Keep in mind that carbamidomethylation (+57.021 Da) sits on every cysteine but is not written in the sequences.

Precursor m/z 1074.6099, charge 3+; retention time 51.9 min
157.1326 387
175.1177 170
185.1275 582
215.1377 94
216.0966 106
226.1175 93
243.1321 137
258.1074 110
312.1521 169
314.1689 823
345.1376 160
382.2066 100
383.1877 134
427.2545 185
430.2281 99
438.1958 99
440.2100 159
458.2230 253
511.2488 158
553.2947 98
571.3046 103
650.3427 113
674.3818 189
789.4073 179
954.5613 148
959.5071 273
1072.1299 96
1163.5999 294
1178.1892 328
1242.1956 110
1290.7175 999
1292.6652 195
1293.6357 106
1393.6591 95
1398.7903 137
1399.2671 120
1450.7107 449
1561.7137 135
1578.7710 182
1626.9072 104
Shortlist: {"AIEISQPGAPDVLVVTERPVPVPQAGELLVK": "strong"}
Modifications: none
Monoisotopic mass: 3220.8071 Da
Matched intensity: 57%
Backbone bonds with an ion: 8 of 30
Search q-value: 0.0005
Precursor neutral mass: 3220.808 Da
What each peak is:
157.1326,a2
185.1275,b2
215.1377,int(IE-28)
216.0966,int(SQ)
226.1175,int(QP)
243.1321,int(IE)
258.1074,int(AGE)
312.1521,int(PDV)
314.1689,b3
383.1877,int(APDV)
427.2545,b4
438.1958,int(PGAPD)
458.2230,int(EISQ)
954.5613,y9
1072.1299,y20(2+)
1178.1892,y22(2+)
1242.1956,y24(2+)
1290.7175,y25(2+)

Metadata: Protease: trypsin. The mass spectrometer was Q Exactive HF-X.